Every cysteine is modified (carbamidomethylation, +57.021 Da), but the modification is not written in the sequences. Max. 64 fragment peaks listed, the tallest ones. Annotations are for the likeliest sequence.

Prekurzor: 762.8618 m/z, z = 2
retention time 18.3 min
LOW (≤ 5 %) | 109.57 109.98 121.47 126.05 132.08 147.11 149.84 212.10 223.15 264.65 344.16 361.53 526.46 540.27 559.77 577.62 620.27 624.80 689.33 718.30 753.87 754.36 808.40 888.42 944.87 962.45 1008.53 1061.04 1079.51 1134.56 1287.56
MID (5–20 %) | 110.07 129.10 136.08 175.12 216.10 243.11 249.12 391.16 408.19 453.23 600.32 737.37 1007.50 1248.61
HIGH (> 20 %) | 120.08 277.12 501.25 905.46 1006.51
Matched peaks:
175.12,y1
501.25,y3
600.32,y4
737.37,y5
808.40,y6
905.46,y7
453.23,y7++
1006.51,y8
1134.56,y9
1248.61,y10
624.80,y10++
689.33,y11++
277.12,b2
391.16,b3
620.27,b5
888.42,y7-NH3
249.12,a2
753.87,prec-H2O++
754.36,prec-NH3++
243.11,NQ internal
344.16,NQT internal
110.07,imm(H)
120.08,imm(F)
136.08,imm(Y)
Candidate: FENQTPAHVYYR (0.99)
Theoretical neutral mass: 1523.7157 Da
Precursor mass error: -4.4 ppm
Matched intensity: 74%
Bonds covered: 10 of 11
Precursor neutral mass: 1523.709 Da

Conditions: Origin (species): Homo sapiens. Experimental condition: run type: fraction series; strain: Hep3B; material: cells; health: hepatocellular carcinoma; method: Q Exactive, data-dependent LC-MS/MS; fraction: fraction 1. Fragmentation was done with HCD.